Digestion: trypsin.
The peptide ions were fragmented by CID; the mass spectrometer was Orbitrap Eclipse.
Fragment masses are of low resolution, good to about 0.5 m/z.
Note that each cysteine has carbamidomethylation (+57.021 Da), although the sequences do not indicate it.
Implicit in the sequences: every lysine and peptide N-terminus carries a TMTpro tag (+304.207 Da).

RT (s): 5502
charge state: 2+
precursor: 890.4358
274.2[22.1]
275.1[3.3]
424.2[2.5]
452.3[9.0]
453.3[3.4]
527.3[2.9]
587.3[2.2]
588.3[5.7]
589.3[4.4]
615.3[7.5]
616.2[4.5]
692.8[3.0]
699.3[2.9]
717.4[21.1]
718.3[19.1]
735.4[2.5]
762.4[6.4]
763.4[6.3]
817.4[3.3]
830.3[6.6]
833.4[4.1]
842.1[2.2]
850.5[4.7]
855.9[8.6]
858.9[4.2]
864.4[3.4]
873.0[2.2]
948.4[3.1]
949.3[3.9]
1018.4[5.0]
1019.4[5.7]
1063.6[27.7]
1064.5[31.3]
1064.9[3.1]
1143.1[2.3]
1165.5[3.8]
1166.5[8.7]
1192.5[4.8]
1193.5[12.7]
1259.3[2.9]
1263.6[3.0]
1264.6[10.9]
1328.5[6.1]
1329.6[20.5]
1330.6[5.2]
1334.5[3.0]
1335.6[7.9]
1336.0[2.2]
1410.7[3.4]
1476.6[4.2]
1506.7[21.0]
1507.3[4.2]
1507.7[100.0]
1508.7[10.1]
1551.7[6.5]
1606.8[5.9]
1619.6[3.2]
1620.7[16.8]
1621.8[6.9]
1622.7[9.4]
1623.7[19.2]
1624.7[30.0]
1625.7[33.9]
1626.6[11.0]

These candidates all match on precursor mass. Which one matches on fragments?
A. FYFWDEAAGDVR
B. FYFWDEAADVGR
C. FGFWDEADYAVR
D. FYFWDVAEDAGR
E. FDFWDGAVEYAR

Choose A, FYFWDEAAGDVR.

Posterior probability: 0.99
Explained peaks: 274.2: y2, 588.3: y6, 717.4: y7, 1018.4: y9, 1165.5: y10, 1328.5: y11, 452.3: b1, 615.3: b2, 762.4: b3, 948.4: b4, 1063.6: b5, 1192.5: b6, 1263.6: b7, 1334.5: b8, 1506.7: b10, 699.3: y7-18, 424.2: a1, 587.3: a2, 453.3: b1 isotope